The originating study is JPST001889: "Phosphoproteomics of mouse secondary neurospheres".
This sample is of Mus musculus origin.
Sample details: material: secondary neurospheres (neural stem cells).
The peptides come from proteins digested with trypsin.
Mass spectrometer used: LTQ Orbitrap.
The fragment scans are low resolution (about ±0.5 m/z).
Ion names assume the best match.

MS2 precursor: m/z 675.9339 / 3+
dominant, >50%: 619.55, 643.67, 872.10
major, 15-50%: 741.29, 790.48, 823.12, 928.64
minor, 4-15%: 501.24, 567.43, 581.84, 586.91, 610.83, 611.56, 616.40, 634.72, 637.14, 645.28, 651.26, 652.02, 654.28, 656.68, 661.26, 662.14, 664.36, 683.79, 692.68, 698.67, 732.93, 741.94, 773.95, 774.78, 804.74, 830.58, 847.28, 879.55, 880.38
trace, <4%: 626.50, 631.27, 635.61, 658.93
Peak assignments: 501.24 = y8^2 | 732.93 = y11^2 +S[Phospho]S[Phospho]E | 790.48 = y12^2 +D | 872.10 = y13^2 +Y | 581.84 = y13^3 | 928.64 = y14^2 +L | 619.55 = y14^3 | 683.79 = y11-H3PO4^2 | 741.29 = y12-H3PO4^2 | 823.12 = y13-H3PO4^2 | 879.55 = y14-H3PO4^2 | 631.27 = b6-H3PO4 | 643.67 = prec-H3PO4^3
Ranking: {"GLLYDS[Phospho]S[Phospho]EEDEERPAR": "90%"}
Calculated monoisotopic mass: 2024.7766 Da; Error: +1.6 ppm; Bonds covered: 5 of 15; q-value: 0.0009; Measured neutral mass: 2024.780 Da; Stretches of unproven order: G1-L2, S6-E8, E9-R16